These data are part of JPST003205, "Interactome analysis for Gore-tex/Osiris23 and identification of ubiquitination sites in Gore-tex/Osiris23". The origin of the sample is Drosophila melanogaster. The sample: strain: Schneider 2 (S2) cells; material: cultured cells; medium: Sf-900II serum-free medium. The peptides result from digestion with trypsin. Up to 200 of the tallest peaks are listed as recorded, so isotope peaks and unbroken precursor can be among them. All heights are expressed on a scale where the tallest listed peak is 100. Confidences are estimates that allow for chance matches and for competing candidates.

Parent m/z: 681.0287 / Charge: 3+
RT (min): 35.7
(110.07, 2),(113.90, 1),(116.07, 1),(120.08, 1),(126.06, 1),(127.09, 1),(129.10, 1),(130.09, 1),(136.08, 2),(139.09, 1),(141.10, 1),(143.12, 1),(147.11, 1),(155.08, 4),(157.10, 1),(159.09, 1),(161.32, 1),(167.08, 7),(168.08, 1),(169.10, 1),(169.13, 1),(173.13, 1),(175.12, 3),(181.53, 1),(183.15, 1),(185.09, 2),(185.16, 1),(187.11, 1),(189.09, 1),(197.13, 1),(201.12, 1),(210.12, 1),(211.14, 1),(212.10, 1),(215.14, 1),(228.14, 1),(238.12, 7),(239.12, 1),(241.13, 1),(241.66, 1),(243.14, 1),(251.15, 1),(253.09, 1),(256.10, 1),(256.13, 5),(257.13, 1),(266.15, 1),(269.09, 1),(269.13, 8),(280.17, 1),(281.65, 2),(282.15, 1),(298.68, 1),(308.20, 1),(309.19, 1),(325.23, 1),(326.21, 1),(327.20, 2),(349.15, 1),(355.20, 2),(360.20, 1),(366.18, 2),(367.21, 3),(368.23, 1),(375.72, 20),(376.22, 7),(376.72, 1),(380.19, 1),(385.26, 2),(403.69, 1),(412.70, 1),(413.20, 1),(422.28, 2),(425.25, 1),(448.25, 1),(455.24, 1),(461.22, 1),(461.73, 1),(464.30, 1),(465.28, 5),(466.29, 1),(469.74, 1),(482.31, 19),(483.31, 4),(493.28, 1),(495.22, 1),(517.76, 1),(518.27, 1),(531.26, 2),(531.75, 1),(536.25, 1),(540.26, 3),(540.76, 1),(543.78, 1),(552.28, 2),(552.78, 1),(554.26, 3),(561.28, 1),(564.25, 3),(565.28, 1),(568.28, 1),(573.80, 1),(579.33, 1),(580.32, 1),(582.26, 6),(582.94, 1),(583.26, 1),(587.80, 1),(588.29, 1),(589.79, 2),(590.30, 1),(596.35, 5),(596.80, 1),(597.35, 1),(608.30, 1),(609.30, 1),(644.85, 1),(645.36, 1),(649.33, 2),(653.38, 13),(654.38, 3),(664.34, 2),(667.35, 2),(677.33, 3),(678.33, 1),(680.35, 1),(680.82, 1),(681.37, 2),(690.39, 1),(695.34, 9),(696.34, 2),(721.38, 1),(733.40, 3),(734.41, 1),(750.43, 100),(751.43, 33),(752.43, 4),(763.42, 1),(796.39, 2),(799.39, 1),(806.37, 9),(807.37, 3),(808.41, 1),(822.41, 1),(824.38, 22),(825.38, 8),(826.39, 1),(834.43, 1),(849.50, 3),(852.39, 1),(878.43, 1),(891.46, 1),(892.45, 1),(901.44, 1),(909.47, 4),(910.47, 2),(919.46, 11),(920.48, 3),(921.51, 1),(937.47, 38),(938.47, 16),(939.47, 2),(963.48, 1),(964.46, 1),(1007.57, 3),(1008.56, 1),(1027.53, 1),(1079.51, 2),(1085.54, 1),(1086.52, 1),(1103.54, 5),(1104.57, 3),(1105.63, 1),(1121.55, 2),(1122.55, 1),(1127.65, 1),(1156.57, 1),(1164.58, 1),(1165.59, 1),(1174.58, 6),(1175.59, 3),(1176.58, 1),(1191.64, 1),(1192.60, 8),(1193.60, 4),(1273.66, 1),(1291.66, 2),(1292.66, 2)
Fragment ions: 175.12 = y1, 385.26 = y3, 482.31 = y4, 241.66 = y4++, 596.35 = y5, 298.68 = y5++, 653.38 = y6, 750.43 = y7, 375.72 = y7++, 849.50 = y8, 425.25 = y8++, 1007.57 = y10, 582.26 = b5, 695.34 = b6, 824.38 = b7, 412.70 = b7++, 937.47 = b8, 517.76 = b9++, 1121.55 = b10, 561.28 = b10++, 1192.60 = b11, 596.80 = b11++, 1291.66 = b12, 368.23 = y3-NH3, 464.30 = y4-H2O, 465.28 = y4-NH3, 579.33 = y5-NH3, 733.40 = y7-NH3, 367.21 = y7-NH3++, 564.25 = b5-H2O, 677.33 = b6-H2O, 806.37 = b7-H2O, 403.69 = b7-H2O++, 919.46 = b8-H2O, 1103.54 = b10-H2O, 552.28 = b10-H2O++, 1174.58 = b11-H2O, 587.80 = b11-H2O++, 1273.66 = b12-H2O, 189.09 = a2, 554.26 = a5, 667.35 = a6, 796.39 = a7, 909.47 = a8, 127.09 = internal PG-CO, 155.08 = internal PG, 157.10 = internal PS-CO, 167.08 = internal PS-H2O, 169.13 = internal VP-CO, 173.13 = internal SI-CO, 183.15 = internal IP-CO, 185.09 = internal PS, 197.13 = internal VP, 201.12 = internal SI, 211.14 = internal IP, 212.10 = internal NP, 215.14 = internal IE-CO, 238.12 = internal PSA-H2O, 243.14 = internal IE, 251.15 = internal HI, 253.09 = internal DH, 256.13 = internal PSA, 269.13 = internal PGN, 355.20 = internal PSAV, 366.18 = internal IDH, 380.19 = internal HIE, 493.28 = internal HIEI, 495.22 = internal DHIE, 110.07 = H immonium, 168.08 = internal PS-H2O iso1, 239.12 = internal PSA-H2O iso1, 376.22 = y7++ iso1, 376.72 = y7++ iso2, 466.29 = y4-NH3 iso1, 483.31 = y4 iso1, 552.78 = b10-H2O++ iso1, 583.26 = b5 iso1, 597.35 = y5 iso1, 654.38 = y6 iso1, 678.33 = b6-H2O iso1, 696.34 = b6 iso1, 751.43 = y7 iso1, 752.43 = y7 iso2, 807.37 = b7-H2O iso1, 825.38 = b7 iso1, 826.39 = b7 iso2, 910.47 = a8 iso1, 938.47 = b8 iso1, 939.47 = b8 iso2, 1175.59 = b11-H2O iso1, 1193.60 = b11 iso1, 1292.66 = b12 iso1
Peptide: ESIDHIEIPSAVPGNPPLR - firm, 99%
PTMs: none; Chemical formula: C90H145N25O29; Theoretical neutral mass: 2040.0640 Da; Error: +0.1 ppm; Bonds covered: 13 of 18; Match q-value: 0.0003; Precursor neutral mass: 2040.064 Da; Order not fixed by the main ion series: E1-H5, P17-L18